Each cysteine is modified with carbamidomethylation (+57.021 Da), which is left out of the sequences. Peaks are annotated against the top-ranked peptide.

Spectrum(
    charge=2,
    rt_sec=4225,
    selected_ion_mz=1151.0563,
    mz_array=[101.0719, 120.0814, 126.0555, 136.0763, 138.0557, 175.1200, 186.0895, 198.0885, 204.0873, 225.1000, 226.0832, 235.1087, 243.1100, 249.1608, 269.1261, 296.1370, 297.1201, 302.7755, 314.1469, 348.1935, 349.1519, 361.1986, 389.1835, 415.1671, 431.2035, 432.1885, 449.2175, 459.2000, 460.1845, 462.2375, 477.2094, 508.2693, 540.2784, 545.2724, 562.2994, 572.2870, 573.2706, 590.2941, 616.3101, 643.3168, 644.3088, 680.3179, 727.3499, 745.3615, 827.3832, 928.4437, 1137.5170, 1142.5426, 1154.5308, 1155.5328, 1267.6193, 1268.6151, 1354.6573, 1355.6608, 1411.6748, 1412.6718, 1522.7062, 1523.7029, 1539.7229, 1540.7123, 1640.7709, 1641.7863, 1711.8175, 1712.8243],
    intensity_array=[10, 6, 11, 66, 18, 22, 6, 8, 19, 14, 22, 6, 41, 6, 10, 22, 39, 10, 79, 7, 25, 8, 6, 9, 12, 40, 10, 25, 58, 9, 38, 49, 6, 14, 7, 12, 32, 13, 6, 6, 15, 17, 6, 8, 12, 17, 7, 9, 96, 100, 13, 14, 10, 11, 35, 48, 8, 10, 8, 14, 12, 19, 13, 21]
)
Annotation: 175.12 (y1); 361.20 (y2); 508.27 (y3); 680.32 (y5); 827.38 (y6); 928.44 (y7); 1154.53 (y9); 1267.62 (y10); 1354.66 (y11); 1411.67 (y12); 1539.72 (y13); 1640.77 (y14); 1711.82 (y15); 243.11 (b2); 314.15 (b3); 477.21 (b4); 590.29 (b5); 1137.52 (y9-NH3); 1522.71 (y13-NH3); 225.10 (b2-H2O); 226.08 (b2-NH3); 296.14 (b3-H2O); 297.12 (b3-NH3); 459.20 (b4-H2O); 460.18 (b4-NH3); 572.29 (b5-H2O); 573.27 (b5-NH3); 643.32 (b6-H2O); 644.31 (b6-NH3); 745.36 (b7-NH3); 1355.66 (b13-H2O); 101.07 (a1); 449.22 (a4); 562.30 (a5); 1142.54 (p-NH3++); 186.09 (internal NA); 235.11 (internal AY); 348.19 (internal AYI); 349.15 (internal NAY); 462.24 (internal NAYI); 120.08 (imm F); 136.08 (imm Y); 1155.53 (y9 13C); 1268.62 (y10 13C); 1412.67 (y12 13C); 1523.70 (y13-NH3 13C); 1641.79 (y14 13C); 1712.82 (y15 13C)
Best hit: QNAYIATQGSLPETFGDFWR, confident, 99%
Modifications: none; Elemental formula: C105H149N27O32; Share of listed intensity explained: 85%; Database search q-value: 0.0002; Precursor neutral mass: 2300.098 Da; Residues the ladder does not order: Q1-N2, P12-E13, G16-D17

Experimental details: Species listed for the study: Mus musculus and Rattus norvegicus. The protein sample was treated with trypsin for digestion. Fragmentation used: HCD.